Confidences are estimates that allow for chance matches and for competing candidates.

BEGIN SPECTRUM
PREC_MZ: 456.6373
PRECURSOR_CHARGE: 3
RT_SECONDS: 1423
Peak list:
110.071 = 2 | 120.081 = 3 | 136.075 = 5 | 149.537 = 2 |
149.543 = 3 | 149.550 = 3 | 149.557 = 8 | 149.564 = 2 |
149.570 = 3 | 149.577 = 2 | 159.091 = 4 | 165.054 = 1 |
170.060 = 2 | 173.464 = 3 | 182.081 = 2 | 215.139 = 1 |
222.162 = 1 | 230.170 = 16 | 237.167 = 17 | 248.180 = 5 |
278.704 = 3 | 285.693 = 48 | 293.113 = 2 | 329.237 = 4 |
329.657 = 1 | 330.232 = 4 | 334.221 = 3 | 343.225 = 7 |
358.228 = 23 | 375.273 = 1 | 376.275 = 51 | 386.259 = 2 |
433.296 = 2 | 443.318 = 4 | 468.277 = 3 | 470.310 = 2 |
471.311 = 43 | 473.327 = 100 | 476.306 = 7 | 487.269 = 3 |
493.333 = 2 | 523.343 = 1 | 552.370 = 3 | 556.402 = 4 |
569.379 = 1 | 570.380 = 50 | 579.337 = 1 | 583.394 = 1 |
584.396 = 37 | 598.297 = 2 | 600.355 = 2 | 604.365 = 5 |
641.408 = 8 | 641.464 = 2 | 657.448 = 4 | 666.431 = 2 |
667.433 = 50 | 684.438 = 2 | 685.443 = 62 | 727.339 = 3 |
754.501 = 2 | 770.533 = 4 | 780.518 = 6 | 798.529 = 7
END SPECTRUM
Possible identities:
* (+229.16)-QLITIPPK(+229.16), secure
PTMs: a TMT 6/10/11-plex tag on the N-terminus and a TMT 6/10/11-plex tag on K8
Chemical formula: C59[13C]8H116N12[15N]2O15
Theoretical neutral mass: 1366.8954 Da
Precursor error: -3.9 ppm
Matched intensity: 81%
Cleavages seen: 7 of 7
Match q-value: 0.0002
Organism: Chaetomium thermophilum
Residues whose order the peaks leave open: none
Fragment matches:
215.14 → int. IT
230.17 → intact tag
237.17 → y2++
285.69 → y3++
330.23 → a1
358.23 → b1
376.28 → y1
443.32 → a2
471.31 → b2
473.33 → y2
552.37 → y3-H2O
556.40 → a3
570.38 → y3
584.40 → b3
657.45 → a4
666.43 → y4-NH3
667.43 → b4-H2O
685.44 → b4
770.53 → a5
780.52 → b5-H2O
798.53 → b5

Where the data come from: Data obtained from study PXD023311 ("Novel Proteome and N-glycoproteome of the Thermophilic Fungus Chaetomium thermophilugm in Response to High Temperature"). The sample originates from Thermochaetoides thermophila. The peptides result from digestion with trypsin. MS instrument: Q Exactive Plus | fragmentation: HCD.